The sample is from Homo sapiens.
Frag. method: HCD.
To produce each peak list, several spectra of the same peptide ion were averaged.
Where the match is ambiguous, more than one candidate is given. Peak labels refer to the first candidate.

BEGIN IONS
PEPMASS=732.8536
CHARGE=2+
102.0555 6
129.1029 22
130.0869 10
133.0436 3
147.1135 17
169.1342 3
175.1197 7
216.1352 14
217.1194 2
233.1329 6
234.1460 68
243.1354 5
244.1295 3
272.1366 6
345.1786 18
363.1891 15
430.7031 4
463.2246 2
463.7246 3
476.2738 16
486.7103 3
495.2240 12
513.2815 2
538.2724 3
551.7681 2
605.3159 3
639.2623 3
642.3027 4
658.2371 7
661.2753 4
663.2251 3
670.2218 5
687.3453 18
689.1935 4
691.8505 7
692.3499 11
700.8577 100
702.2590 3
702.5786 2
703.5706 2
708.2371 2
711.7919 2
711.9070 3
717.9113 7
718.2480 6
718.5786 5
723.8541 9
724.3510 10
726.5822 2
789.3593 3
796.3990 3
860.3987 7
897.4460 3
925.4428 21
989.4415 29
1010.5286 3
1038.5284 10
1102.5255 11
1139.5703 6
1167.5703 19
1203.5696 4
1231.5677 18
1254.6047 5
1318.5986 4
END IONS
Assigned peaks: 102.06 -> E immonium, 129.10 -> y1-H2O, 130.09 -> y1-NH3, 147.11 -> y1, 216.14 -> y2-H2O, 217.12 -> y2-NH3, 233.13 -> a2, 234.15 -> y2, 243.14 -> internal LE, 345.18 -> y3-H2O, 363.19 -> y3, 430.70 -> b7^2, 476.27 -> y4, 486.71 -> b8-NH3^2, 495.22 -> b8^2, 538.27 -> y9^2, 551.77 -> b9^2, 605.32 -> y5, 700.86 -> precursor-CH4SO^2, 723.85 -> precursor-H2O^2, 724.35 -> precursor-NH3^2, 789.36 -> b6, 796.40 -> b7-CH4SO, 860.40 -> b7, 925.44 -> b8-CH4SO, 989.44 -> b8, 1038.53 -> b9-CH4SO, 1102.53 -> b9, 1167.57 -> b10-CH4SO, 1203.57 -> a10, 1231.57 -> b10, 1254.60 -> b11-CH4SO, 1318.60 -> b11
Candidates: {"M[Oxidation]LERENAELESK": 0.99}
Formula: C59H101N17O24S | Theoretical neutral mass: 1463.6926 Da